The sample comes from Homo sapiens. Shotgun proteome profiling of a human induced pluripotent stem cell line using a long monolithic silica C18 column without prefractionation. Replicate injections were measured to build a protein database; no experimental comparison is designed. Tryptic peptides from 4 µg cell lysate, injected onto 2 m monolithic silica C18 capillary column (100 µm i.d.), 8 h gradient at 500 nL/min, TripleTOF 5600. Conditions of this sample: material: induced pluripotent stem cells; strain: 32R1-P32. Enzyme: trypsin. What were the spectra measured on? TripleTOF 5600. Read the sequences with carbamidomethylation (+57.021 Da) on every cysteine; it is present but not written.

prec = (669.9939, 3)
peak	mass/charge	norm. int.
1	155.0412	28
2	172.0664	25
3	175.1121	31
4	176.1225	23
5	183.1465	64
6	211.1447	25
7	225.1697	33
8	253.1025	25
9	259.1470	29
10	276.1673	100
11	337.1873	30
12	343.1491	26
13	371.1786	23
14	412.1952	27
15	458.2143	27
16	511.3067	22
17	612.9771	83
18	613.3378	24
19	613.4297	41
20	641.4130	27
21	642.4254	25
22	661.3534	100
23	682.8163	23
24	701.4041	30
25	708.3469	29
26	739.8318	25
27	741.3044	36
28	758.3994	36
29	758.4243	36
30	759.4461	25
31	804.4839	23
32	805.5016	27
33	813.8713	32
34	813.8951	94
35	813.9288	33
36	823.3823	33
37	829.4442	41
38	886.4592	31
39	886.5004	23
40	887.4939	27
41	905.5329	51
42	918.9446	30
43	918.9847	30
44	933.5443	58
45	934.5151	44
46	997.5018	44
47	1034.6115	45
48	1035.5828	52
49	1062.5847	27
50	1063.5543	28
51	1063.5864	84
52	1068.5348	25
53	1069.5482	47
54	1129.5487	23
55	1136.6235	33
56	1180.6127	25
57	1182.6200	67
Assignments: 701.4041: y7+ | 758.4243: y8+ | 829.4442: y9+ | 886.4592: y10+ | 1129.5487: y12+ | 813.8951: y16++ | 918.9446: y18++ | 612.9771: y18+++ | 682.8163: b14++ | 739.8318: b15++ | 997.5018: y11-NH3+
Best hit: GNPICSLHDQGAGGNGNVLK (good)
Molecular formula: C82H134N28O29S
Calculated mass: 2006.9592 Da
Share of listed intensity explained: 21%
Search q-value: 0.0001
Protein: Phosphoribosylformylglycinamidine synthase (PFAS, O15067)
Organism: Homo sapiens